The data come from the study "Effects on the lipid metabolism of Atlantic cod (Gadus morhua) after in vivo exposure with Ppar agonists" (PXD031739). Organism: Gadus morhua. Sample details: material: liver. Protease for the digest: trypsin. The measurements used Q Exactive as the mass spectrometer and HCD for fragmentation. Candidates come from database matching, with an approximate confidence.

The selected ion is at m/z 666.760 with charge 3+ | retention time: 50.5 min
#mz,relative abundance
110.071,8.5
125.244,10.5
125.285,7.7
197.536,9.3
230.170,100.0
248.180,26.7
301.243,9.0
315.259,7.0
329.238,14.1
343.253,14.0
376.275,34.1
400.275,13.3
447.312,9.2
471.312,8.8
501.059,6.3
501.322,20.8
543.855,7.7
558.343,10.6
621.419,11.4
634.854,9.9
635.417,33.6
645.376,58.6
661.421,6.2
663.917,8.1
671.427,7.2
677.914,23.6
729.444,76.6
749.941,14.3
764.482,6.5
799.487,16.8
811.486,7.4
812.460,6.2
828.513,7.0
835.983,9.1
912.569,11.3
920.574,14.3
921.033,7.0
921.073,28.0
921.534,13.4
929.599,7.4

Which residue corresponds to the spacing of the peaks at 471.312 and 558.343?
With a residue mass of 87.032, serine (S) matches the gap of 87.031.

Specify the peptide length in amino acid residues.
The peptide has 12 residues.

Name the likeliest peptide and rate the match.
{"[TMT6plex]-LQSLQLK[TMT6plex]PGQAK[TMT6plex]": 0.99}

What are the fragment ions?
tag ion 230.170
a1 315.259
b1 343.253
y1 376.275
y2 447.312
b2 471.312
y6^2+ 543.855
b3 558.343
b7^2+ 635.417
b4 671.427
y5 729.444
y10^2+ 764.482
b5 799.487
y11^2+ 828.513
b6 912.569

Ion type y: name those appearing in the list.
y1, y2, y5, y6, y10 and y11.

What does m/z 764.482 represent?
Assignment for m/z 764.482: y10^2+, i.e. the last 10 residues (SLQLKPGQAK), charge 2+.

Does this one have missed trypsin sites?
The peptide contains none.

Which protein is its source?
Sterol carrier protein 2b (scp2b, A0A8C5D0G5), residues 232 to 243.